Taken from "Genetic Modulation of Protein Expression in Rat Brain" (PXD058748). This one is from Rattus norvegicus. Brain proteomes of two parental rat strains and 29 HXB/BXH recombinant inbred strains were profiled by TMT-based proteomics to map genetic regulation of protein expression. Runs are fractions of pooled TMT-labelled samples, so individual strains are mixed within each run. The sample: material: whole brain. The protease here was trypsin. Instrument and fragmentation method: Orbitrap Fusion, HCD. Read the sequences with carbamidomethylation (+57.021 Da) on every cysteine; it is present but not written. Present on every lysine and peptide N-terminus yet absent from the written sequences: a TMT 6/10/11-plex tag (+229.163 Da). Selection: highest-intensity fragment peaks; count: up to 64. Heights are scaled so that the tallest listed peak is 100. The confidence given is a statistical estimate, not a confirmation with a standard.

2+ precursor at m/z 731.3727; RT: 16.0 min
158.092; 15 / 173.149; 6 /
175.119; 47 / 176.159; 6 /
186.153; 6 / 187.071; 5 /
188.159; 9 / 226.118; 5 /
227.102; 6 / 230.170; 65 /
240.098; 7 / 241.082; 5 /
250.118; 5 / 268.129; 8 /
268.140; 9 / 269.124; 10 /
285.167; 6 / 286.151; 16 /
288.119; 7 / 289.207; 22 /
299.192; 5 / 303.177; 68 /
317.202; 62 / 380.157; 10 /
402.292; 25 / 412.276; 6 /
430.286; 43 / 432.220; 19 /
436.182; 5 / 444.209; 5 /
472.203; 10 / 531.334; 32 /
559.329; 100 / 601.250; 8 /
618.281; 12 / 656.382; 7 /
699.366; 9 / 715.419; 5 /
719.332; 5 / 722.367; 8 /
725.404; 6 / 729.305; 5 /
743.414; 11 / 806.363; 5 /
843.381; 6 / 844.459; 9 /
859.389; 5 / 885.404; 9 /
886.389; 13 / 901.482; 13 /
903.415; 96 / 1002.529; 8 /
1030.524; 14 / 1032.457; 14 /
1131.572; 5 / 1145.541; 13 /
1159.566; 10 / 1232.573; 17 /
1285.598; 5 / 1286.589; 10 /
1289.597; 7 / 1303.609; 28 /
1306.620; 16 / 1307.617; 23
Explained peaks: 175.119 is y1 +R, 303.177 is y2 +Q, 432.220 is y3 +E, 618.281 is y5 +GE, 719.332 is y6 +T, 806.363 is y7 +S, 903.415 is y8 +P, 1032.457 is y9 +E, 1145.541 is y10 +L, 317.202 is b1 +S, 430.286 is b2 +L, 559.329 is b3 +E, 656.382 is b4 +P, 743.414 is b5 +S, 844.459 is b6 +T, 901.482 is b7 +G, 1030.524 is b8 +E, 1159.566 is b9 +E, 158.092 is y1-NH3, 285.167 is y2-H2O, 286.151 is y2-NH3, 885.404 is y8-H2O, 886.389 is y8-NH3, 412.276 is b2-H2O, 725.404 is b5-H2O, 289.207 is a1, 402.292 is a2, 531.334 is a3, 715.419 is a5, 1002.529 is a8, 1131.572 is a9, 722.367 is parent-H2O^2, 187.071 is int GE, 227.102 is int EP, 288.119 is int TGE, 472.203 is int PSTGE, 601.250 is int PSTGEE, 230.170 is cleaved tag
Likeliest peptide: SLEPSTGEEQR
Conf.: 99%
Mods: only the fixed ones
Molecular formula: C57[13C]4H101N16[15N]O24
Backbone bonds with an ion: 10 of 10
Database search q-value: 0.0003
Organism: Rattus norvegicus
Order not shown by the fragments: none